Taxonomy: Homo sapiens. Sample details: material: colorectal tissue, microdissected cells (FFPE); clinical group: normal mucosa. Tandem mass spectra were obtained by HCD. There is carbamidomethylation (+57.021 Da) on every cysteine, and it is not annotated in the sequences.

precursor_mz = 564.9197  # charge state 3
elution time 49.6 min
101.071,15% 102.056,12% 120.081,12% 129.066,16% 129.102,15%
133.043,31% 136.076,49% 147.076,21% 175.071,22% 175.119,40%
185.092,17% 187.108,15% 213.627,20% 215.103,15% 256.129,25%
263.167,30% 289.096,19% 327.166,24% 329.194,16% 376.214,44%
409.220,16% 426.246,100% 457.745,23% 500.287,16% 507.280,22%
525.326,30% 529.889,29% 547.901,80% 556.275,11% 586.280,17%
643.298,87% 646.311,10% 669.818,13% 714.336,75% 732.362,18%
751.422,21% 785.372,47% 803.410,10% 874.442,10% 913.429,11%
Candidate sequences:
1. SSSSGLTCQAAGCPPGR (confidence 99%)
Elemental formula: C65H109N23O26S2; Calculated mass: 1691.7356 Da; Precursor error: +1.0 ppm; Source protein: IgGFc-binding protein (FCGBP, Q9Y6R7); Location: 5201-5217; Taxon: Homo sapiens
Annotation:
y4: 426.25
y6: 643.30
y7: 714.34
y8: 785.37
y1: 175.12
immonium C(cam): 133.04
b2: 175.07
a2: 147.08
y4++: 213.63
internal CQ: 289.10
y5: 586.28
internal AG: 129.07
y3: 329.19
y4-NH3: 409.22
immonium Q: 101.07
y9: 913.43